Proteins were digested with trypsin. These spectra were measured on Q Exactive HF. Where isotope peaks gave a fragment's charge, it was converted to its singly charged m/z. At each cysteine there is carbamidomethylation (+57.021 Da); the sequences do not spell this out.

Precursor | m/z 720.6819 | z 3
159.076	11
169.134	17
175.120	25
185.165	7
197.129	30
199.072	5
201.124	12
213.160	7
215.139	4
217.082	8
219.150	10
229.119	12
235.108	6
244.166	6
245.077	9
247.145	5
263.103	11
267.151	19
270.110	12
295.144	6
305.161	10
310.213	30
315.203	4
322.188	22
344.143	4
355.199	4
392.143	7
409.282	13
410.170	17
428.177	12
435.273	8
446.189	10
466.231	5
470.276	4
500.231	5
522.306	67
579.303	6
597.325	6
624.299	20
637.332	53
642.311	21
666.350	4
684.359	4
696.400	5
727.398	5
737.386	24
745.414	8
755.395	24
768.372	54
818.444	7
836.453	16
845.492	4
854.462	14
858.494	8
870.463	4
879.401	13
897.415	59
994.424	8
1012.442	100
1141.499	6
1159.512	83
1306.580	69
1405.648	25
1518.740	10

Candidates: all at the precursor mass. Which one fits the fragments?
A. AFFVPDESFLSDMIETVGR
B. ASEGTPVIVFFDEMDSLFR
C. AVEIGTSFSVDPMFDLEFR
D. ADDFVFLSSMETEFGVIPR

B.

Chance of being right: 0.99
Peak assignments:
159.08	b2
169.13	internal-PV-CO
175.12	y1
185.17	internal-VI-CO
197.13	internal-PV
199.07	internal-SE-H2O
201.12	internal-SL
213.16	internal-VI
217.08	internal-SE
219.15	internal-VF-CO
235.11	internal-FD-CO
245.08	internal-DE
247.15	internal-VF
263.10	internal-FD
267.15	internal-FF-CO
270.11	b3-H2O
295.14	internal-FF
305.16	y2-NH3
310.21	internal-PVI
322.19	y2
355.20	internal-GTPV
392.14	internal-FDE
409.28	internal-PVIV
410.17	internal-FFD
428.18	b5-H2O
435.27	y3
446.19	b5
522.31	y4
624.30	b7-H2O
637.33	y5
642.31	b7
727.40	a8
737.39	b8-H2O
755.40	b8
768.37	y6
836.45	b9-H2O
854.46	b9
879.40	y7-H2O
897.42	y7
994.42	y8-H2O
1012.44	y8
1141.50	y9-H2O
1159.51	y9
1306.58	y10
1405.65	y11
1518.74	y12